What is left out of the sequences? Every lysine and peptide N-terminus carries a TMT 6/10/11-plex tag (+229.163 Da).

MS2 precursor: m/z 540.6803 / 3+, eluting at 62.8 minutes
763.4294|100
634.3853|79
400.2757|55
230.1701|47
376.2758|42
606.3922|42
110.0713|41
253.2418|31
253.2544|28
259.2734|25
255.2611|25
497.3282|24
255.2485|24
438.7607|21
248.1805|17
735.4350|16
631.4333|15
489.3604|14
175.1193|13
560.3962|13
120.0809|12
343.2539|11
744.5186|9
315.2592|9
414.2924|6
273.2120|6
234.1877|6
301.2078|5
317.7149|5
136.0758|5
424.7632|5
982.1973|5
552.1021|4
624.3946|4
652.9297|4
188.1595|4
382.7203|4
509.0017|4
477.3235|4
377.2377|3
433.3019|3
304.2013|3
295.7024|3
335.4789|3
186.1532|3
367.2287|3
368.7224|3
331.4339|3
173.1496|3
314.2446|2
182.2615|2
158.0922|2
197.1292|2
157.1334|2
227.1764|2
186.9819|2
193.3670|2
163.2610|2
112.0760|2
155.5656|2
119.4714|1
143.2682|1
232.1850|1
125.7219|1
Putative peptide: LGPHELLAALK
Confidence in the match: 99%
Lower-ranked matches: none found
PTMs: only the fixed ones
Molecular formula: C70[13C]8H132N16[15N]2O18
Calculated monoisotopic mass: 1619.0176 Da
Precursor mass error: +0.9 ppm
Explained intensity: 64%
Cleavages seen: 10 of 10
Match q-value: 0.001
Source protein: Folate synthesis bifunctional protein, mitochondrial (MitHPPK/DHPS, O04862)
Neutral mass: 1619.019 Da
Residues whose order the peaks leave open: none
Assigned peaks: 110.0713 imm H; 227.1764 int(LL); 230.1701 tag ion; 315.2592 a1; 343.2539 b1; 376.2758 y1; 400.2757 b2; 438.7607 b6 2+; 489.3604 y2; 497.3282 b3; 560.3962 y3; 606.3922 a4; 631.4333 y4; 634.3853 b4; 735.4350 a5; 744.5186 y5; 763.4294 b5

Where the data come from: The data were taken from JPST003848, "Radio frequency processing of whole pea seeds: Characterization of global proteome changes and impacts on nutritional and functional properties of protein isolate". Material from Lathyrus oleraceus subsp. oleraceus was analysed. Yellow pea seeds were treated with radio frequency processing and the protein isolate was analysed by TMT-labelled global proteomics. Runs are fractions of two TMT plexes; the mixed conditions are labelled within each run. Conditions of this sample: material: seed protein isolate. The proteins were cleaved with trypsin. Measured on Q Exactive.